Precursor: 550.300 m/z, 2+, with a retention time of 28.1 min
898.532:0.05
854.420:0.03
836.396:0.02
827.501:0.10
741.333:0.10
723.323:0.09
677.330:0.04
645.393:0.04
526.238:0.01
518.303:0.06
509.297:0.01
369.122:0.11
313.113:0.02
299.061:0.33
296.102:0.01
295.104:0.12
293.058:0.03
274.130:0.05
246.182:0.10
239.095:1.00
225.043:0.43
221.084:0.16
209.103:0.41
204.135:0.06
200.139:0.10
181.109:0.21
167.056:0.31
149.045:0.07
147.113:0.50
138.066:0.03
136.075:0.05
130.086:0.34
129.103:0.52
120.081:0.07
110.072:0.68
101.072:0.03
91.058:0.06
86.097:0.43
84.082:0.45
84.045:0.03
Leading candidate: HAM[+15.9949]VAAGSLVK - 0.99
Modifications: oxidation on M3; Elemental formula: C47H82N14O14S; Bond coverage: 5 of 10; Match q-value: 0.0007; Source protein: Gamma carbonic anhydrase 2, mitochondrial (GAMMACA2, Q9C6B3); Protein's organism: Arabidopsis thaliana; Observed mass: 1098.585 Da; Residues whose order the peaks leave open: H1-A2, M3-V4, A5-S8
Peak identities:
mz,ion
110.072,imm H
129.103,y1-H2O+
147.113,y1+
84.082,imm K-NH3
86.097,imm L/I
209.103,b2+
130.086,y1-NH3+
181.109,a2+
246.182,y2+
827.501,y9-CH4SO+
741.333,b8+
723.323,b8-H2O+
518.303,prec-CH4SO++
898.532,y10-CH4SO+
645.393,y7+
854.420,b9+

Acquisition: Taxon: Arabidopsis thaliana. Conditions of this sample: strain: Col-0; material: roots; treatment: naphthyl acetic acid; dose: 5 µM; time: 3 days after treatment (17 days growth); medium: 0.3x Murashige and Skoog, 1% sucrose, liquid; extract: anti-GFP co-immunoprecipitation of crosslinked microsomes. Cleavage enzyme: trypsin. Instrument | Q Exactive.